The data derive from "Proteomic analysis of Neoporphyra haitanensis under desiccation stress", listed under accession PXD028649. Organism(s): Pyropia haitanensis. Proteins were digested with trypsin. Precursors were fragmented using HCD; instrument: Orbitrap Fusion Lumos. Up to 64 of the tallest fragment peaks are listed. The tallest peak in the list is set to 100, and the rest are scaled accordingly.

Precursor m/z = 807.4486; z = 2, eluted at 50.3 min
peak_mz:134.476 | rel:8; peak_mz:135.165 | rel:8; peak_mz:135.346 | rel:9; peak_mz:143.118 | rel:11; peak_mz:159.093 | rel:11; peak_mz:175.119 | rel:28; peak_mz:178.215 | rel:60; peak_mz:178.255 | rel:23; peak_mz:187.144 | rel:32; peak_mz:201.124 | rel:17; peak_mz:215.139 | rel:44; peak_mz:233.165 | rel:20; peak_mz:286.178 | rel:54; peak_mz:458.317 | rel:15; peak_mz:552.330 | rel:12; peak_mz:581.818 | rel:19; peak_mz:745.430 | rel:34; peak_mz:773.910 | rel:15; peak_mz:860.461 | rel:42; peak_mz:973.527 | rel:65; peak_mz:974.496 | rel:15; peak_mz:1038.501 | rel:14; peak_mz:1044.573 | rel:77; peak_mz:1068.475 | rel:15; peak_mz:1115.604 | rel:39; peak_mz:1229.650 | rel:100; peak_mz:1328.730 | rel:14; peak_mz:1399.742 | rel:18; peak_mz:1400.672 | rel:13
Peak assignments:
  175.119 y1
  187.144 a2
  215.139 b2
  286.178 b3
  458.317 y4
  745.430 y7
  860.461 y8
  973.527 y9
  1044.573 y10
  1115.604 y11
  1229.650 y12
  1328.730 y13
  1399.742 y14
ID: TLAVNAALDATDLVAR, almost certain, 99%
Chemical formula: C69H120N20O24; Monoisotopic mass: 1612.8784 Da; Precursor mass error: +2.6 ppm; Bond coverage: 10 of 15; Precursor neutral mass: 1612.883 Da; Residues the ladder does not order: T1-L2, A10-D12, L13-A15